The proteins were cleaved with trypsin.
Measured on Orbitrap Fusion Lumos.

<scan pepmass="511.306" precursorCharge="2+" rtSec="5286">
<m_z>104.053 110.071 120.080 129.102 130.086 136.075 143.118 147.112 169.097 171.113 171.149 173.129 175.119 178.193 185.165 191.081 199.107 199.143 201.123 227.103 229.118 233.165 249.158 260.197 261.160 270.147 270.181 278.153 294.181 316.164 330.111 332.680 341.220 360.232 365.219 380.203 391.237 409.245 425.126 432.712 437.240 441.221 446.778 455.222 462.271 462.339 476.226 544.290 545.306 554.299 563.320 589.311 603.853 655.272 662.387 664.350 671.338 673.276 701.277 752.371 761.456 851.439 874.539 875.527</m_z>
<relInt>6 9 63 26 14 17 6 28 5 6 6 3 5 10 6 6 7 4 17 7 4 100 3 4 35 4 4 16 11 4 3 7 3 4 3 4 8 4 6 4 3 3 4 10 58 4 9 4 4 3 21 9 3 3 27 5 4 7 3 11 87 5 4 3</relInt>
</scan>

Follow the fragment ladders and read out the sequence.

Precursor neutral mass is 1020.597 Da (m/z 511.306, charge state 2+).

In the y series, reading runs from the C-terminus and begins at water plus a proton (19.018):
y1 147.112: +128.094 = K
y2 294.181: +147.069 = F
y3 365.219: +71.038 = A
y4 462.271: +97.052 = P
y5 563.320: +101.049 = T
y6 662.387: +99.067 = V
y7 761.456: +99.069 = V
y8 874.539: +113.083 = L/I
Last y -> MH+ (whole peptide): 147.07 = F

The b ladder begins at 1.007 (a proton) and is read from the N-terminus:
b2 261.160: +260.153 = a gap that fits F + L/I (order open)
b3 360.232: +99.072 = V

FIVVTPAFK matches; calculated mass 1020.601 Da. The mass differences alone cannot distinguish L from I.

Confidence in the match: near certain
Interpreted peaks: y1 = 147.11, y2 = 294.18, y3 = 365.22, y4 = 462.27, y5 = 563.32, y6 = 662.39, y7 = 761.46, y8 = 874.54, b2 = 261.16, b3 = 360.23, y1-H2O = 129.10, y1-NH3 = 130.09, y5-H2O = 545.31, a2 = 233.17, int. PA = 169.10, int. TP-CO = 171.11, int. VV-CO = 171.15, int. VT-CO = 173.13, int. TP = 199.11, int. VV = 199.14, int. VT = 201.12, int. TPA = 270.15, int. PAF = 316.16, imm(F) = 120.08